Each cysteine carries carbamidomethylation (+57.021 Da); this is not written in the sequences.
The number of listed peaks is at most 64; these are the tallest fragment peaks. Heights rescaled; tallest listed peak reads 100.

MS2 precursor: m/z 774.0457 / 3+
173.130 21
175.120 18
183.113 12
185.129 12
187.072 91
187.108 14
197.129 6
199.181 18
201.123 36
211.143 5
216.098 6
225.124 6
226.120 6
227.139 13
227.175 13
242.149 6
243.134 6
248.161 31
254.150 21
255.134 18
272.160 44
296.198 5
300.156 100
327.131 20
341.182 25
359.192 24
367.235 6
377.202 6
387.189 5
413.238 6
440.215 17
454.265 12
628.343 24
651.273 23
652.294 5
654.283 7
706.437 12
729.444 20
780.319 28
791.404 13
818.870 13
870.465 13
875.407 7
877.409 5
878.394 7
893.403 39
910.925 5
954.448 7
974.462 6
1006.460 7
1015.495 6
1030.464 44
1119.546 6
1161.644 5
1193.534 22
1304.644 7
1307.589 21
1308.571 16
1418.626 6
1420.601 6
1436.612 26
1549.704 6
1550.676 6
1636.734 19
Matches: {"DALLSALSIQ[Deamidated]NYHLECNETK": "80%", "DALLSALSIQN[Deamidated]YHLECNETK": "20%"}
Taxon: Mus musculus
Ions assigned (first sequence): 173.13 -> internal-LS-CO | 183.11 -> internal-LS-H2O | 185.13 -> internal-AL | 187.07 -> b2 | 199.18 -> internal-LL-CO | 201.12 -> internal-LS | 227.18 -> internal-LL | 243.13 -> internal-IQ[Deamidated] | 248.16 -> y2 | 272.16 -> a3 | 300.16 -> b3 | 359.19 -> y3-H2O | 377.20 -> y3 | 413.24 -> b4 | 651.27 -> y5 | 654.28 -> y10(2+) | 780.32 -> y6 | 818.87 -> y13(2+) | 875.41 -> y14(2+) | 893.40 -> y7 | 910.93 -> y15(2+) | 954.45 -> y16(2+) | 1030.46 -> y8 | 1193.53 -> y9 | 1307.59 -> y10 | 1418.63 -> y11-H2O | 1436.61 -> y11 | 1549.70 -> y12 | 1636.73 -> y13

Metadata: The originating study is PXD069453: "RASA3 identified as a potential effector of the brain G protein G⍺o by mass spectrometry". The specimen is from Mus musculus. Experimental condition: material: whole brain lysate immunoprecipitate; treatment: anti-Gαo IP, GTPγS; dose: 100 µM nucleotide; extract: gel plug in-gel tryptic digest. Digestion enzyme: trypsin. These are HCD spectra acquired on Q Exactive Plus.